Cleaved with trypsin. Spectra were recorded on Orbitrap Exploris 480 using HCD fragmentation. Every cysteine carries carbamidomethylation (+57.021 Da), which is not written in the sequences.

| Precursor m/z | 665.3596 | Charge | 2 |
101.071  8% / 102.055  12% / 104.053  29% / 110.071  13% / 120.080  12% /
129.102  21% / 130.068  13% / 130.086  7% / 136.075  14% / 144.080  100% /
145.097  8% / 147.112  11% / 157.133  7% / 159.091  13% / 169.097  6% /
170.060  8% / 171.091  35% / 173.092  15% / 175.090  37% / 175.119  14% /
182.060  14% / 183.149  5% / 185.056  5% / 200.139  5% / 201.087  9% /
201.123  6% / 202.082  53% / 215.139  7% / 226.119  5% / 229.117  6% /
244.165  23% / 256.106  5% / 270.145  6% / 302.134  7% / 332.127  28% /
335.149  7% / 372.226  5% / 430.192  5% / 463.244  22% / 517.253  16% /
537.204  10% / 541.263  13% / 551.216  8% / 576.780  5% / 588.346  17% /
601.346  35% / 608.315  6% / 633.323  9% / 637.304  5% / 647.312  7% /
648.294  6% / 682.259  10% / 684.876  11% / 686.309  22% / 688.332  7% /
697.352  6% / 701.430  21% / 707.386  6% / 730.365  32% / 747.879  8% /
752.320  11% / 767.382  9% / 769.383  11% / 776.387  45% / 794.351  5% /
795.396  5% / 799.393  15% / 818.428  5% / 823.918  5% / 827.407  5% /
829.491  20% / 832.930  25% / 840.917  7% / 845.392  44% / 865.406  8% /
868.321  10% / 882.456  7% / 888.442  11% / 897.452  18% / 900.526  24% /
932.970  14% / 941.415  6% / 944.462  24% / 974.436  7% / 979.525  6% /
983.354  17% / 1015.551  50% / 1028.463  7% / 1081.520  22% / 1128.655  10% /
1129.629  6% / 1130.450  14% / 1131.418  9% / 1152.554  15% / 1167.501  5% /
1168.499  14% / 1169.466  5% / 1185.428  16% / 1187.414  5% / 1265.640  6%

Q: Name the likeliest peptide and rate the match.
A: SNIDAQINSVLR
Probability correct: 99%
Next best: n/a

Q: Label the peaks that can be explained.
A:
- imm(Q), 101.071
- y(1), 175.119
- b(2)-NH3, 185.056
- b(2), 202.082
- b(4), 430.192
- y(5), 588.346
- y(6), 701.430
- y(7), 829.491
- y(8), 900.526
- y(9), 1015.551
Probable second peptide in the scan: MAELGTQLAHVDGGVPNMR [z=3] - b(3) 332.127, y(4) 517.253, y(7) 730.365, y(8) 845.392, y(9) 944.462, y(10) 1081.520, y(11) 1152.554, y(12) 1265.640